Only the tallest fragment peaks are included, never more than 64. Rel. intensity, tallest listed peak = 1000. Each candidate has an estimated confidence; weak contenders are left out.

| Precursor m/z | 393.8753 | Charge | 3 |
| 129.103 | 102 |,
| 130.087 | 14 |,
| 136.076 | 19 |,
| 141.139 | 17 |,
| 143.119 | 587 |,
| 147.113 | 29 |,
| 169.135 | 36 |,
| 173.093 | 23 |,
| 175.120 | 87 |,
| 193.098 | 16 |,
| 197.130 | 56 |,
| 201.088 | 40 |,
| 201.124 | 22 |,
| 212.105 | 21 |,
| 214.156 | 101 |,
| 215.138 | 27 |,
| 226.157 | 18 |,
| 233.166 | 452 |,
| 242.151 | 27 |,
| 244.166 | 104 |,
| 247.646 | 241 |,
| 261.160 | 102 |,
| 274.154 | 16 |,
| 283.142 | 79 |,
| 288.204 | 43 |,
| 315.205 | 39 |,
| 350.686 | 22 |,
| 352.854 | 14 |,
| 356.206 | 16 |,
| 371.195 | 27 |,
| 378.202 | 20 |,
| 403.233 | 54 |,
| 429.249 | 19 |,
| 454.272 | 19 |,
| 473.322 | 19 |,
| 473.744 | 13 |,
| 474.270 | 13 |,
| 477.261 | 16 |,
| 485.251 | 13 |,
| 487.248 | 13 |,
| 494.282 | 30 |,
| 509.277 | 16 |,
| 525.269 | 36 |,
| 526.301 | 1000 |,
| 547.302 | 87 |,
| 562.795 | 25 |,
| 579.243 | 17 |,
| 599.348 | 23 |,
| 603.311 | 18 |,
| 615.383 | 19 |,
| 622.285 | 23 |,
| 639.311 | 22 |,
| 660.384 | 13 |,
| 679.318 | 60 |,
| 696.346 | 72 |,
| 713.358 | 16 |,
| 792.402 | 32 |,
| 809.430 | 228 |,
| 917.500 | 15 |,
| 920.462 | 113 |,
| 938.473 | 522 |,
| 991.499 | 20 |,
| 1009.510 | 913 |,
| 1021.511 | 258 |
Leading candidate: [+57.0215]-LAELSDYRR
Estimated confidence: medium, 65%
Peak annotations: y8 = 1009.510, a1 = 143.119, y7 = 938.473, y3 2+ = 247.646, y6 = 809.430, y7-H2O = 920.462, a2 = 214.156, y1 = 175.120, y5 = 696.346, y5-NH3 = 679.318, AE internal = 201.088, y6-NH3 = 792.402, y3 = 494.282, b3 = 371.195, b2 = 242.151, AE-CO internal = 173.093, LS internal = 201.124, y8-H2O = 991.499, Imm-Y = 136.076, y3-NH3 = 477.261

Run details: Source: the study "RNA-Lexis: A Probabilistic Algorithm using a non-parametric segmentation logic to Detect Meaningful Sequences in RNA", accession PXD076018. Sample: Homo sapiens. Digestion: trypsin. Recorded on Orbitrap Exploris 480. Processing: isotope clusters collapsed and converted to charge 1; other peaks left as measured.